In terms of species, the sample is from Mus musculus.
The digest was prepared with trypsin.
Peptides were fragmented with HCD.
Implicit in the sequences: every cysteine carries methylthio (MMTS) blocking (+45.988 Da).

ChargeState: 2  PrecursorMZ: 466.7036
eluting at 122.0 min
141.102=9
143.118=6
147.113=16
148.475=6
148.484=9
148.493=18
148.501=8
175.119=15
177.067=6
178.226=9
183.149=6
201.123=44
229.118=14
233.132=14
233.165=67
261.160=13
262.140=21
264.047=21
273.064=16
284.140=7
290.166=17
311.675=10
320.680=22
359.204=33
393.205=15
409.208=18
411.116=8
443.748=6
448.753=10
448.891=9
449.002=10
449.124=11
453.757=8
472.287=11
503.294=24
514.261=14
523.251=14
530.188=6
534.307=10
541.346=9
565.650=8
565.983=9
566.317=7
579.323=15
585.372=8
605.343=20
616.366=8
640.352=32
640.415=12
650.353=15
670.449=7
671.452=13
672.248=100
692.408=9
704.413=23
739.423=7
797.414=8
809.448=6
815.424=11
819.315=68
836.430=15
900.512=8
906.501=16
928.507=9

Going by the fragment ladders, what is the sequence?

Since the precursor at m/z 466.7036 has charge 2+, its neutral mass is 931.393 Da.

y series, read from the C-terminus, beginning at water plus a proton (19.018):
y1 147.113: +128.095 = K
y2 262.140: +115.027 = D
y3 409.208: +147.068 = F
y4 523.251: +114.043 = N
y5 672.248: +148.997 = C(+45.99)
y6 819.315: +147.067 = F
Difference between MH+ and the last y ion: 113.08 = L/I

The matched peptide reads LFCNFDK and has a calculated mass of 931.393 Da. The ladders do not distinguish L from I.

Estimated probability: 0.99
Interpreted peaks: 672.248 = y(5) | 819.315 = y(6) | 233.165 = a(2) | 262.140 = y(2) | 409.208 = y(3) | 147.113 = y(1) | 523.251 = y(4) | 261.160 = b(2) | 411.116 = internal-FCN